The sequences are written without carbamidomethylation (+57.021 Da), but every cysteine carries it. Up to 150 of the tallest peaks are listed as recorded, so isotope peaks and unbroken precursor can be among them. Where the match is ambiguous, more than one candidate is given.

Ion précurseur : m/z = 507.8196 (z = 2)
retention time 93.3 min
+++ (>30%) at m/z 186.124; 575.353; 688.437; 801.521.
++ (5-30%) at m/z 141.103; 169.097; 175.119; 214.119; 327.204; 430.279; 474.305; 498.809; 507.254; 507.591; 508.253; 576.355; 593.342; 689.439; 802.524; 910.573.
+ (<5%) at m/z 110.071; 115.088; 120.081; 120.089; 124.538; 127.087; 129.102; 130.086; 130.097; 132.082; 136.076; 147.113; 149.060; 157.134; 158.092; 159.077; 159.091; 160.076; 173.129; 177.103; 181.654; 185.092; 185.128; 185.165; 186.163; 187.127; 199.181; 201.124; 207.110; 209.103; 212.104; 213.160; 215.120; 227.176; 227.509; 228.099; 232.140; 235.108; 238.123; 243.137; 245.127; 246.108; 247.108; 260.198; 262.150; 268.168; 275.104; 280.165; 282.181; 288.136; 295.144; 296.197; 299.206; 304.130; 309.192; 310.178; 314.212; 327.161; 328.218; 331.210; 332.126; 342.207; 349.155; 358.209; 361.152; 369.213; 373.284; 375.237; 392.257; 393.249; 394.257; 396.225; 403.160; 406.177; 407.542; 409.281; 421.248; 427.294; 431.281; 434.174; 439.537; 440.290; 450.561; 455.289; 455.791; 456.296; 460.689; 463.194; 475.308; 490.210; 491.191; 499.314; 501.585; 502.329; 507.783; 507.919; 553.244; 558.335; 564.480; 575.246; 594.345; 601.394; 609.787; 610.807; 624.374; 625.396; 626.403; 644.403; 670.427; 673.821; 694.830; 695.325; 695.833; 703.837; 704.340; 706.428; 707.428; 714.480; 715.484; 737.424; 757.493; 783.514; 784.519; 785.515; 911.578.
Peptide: NVLLTVLSR
Estimated confidence: 0.99
Also possible: -
Mods: none
Precursor error: +1.3 ppm
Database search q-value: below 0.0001
Protein: Protein PhoH2 (phoH2, O53443)
Organism: Mycobacterium tuberculosis
Precursor neutral mass: 1013.625 Da
Order not fixed by the main ion series: N1-V2
Peak annotations: y(1)-NH3 at 158.092, int(TV-CO) at 173.129, y(1) at 175.119, int(VL-CO) at 185.165, a(2) at 186.124, a(2) iso1 at 187.127, int(LL-CO) at 199.181, int(TV) at 201.124, int(VL) at 213.160, b(2) at 214.119, b(2) iso1 at 215.120, int(LL) at 227.176, y(2)-NH3 at 245.127, y(2) at 262.150, a(3) at 299.206, b(3)-H2O at 309.192, b(3)-NH3 at 310.178, b(3) at 327.204, y(3)-NH3 at 358.209, y(3) at 375.237, y(7)-H2O^2+ at 392.257, int(VLLT) at 427.294, b(4) at 440.290, y(4)-H2O at 456.296, y(4) at 474.305, y(4) iso1 at 475.308, precursor-H2O^2+ at 498.809, precursor-H2O^2+ iso1 at 499.314, y(5) at 575.353, y(5) iso1 at 576.355, y(6)-H2O at 670.427, y(6) at 688.437, y(6) iso1 at 689.439, y(7)-H2O at 783.514, y(7)-H2O iso1 at 784.519, y(7) at 801.521, y(7) iso1 at 802.524

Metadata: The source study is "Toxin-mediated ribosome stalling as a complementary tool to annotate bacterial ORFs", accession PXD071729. Taxonomy: Mycobacterium tuberculosis H37Rv. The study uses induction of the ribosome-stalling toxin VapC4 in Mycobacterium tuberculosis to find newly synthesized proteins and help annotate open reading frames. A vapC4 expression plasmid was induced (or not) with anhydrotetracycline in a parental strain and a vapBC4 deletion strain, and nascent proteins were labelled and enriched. The protease here was trypsin. Acquisition was done on Orbitrap Eclipse.